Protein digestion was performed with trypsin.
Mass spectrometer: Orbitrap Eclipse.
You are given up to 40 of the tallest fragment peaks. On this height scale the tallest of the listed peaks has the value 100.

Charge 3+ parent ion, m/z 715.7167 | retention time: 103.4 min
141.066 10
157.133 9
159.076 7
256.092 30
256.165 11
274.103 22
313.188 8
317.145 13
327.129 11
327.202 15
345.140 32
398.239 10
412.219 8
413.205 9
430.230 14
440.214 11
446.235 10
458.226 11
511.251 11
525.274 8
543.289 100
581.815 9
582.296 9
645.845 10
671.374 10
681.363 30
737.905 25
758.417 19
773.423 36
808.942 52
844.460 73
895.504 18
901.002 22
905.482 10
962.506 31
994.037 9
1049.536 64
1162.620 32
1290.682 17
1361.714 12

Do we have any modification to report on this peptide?
No, none to report.

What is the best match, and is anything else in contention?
{"GTDALAAALAQLSGFSKPPSSR": "high, 99%"}

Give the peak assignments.
141.066 -> b2-H2O, 159.076 -> b2, 256.092 -> b3-H2O, 256.165 -> int ALA, 274.103 -> b3, 313.188 -> int LAQ, 317.145 -> a4, 327.129 -> b4-H2O, 327.202 -> int ALAA, 345.140 -> b4, 430.230 -> a5, 440.214 -> b5-H2O, 446.235 -> y4, 458.226 -> b5, 511.251 -> b6-H2O, 525.274 -> y10 2+, 543.289 -> y5, 581.815 -> y11 2+, 645.845 -> y12 2+, 681.363 -> y13 2+, 737.905 -> y14 2+, 758.417 -> y7, 773.423 -> y15 2+, 808.942 -> y16 2+, 844.460 -> y17 2+, 901.002 -> y18 2+, 905.482 -> y8, 962.506 -> y9, 994.037 -> y20 2+, 1049.536 -> y10, 1162.620 -> y11, 1290.682 -> y12, 1361.714 -> y13

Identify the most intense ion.
At m/z 543.289: y5, corresponding to the last 5 residues (PPSSR), charge 1+.

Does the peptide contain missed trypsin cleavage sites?
There are none.

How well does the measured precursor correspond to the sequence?
The computed m/z is 715.7148; the error is therefore +2.6 ppm.

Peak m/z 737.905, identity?
Ion y14 2+ is the peak at m/z 737.905: the last 14 residues (LAQLSGFSKPPSSR), charge 2+.